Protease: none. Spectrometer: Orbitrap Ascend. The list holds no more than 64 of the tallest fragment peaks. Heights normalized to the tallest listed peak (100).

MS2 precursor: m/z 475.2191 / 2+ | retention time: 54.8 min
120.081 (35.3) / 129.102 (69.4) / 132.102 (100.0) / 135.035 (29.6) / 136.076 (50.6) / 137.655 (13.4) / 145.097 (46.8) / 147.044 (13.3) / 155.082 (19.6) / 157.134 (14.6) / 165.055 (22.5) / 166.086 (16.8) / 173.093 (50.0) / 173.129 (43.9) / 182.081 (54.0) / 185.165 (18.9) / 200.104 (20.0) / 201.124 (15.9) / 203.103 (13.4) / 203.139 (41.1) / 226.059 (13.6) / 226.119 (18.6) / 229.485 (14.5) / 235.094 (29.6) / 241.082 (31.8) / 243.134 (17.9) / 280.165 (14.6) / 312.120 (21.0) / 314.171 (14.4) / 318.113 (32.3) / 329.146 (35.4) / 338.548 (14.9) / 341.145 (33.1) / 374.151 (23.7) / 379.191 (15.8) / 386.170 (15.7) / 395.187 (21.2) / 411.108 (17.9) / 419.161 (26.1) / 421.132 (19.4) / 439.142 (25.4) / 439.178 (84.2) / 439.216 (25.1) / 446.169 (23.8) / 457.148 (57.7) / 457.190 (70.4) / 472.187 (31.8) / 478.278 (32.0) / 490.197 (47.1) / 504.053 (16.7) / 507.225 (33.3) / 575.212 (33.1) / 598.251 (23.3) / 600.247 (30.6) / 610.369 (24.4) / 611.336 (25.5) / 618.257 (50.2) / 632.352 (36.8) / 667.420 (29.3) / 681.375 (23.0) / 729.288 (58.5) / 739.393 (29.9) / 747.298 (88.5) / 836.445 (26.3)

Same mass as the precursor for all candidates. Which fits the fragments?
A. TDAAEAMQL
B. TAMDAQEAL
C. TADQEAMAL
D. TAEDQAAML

Answer: B
Matching b and y ions: 1 for A, 7 for B, 4 for C and 2 for D.

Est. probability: 99%
Assignments:
132.10,y1
145.10,a2
155.08,b2-H2O
173.09,b2
203.14,y2
314.17,y3-H2O
318.11,int(AMD)
329.15,int(AQE)
419.16,b4
446.17,int(MDAQ)
472.19,b5-H2O
490.20,b5
600.25,b6-H2O
618.26,b6
729.29,b7-H2O
747.30,b7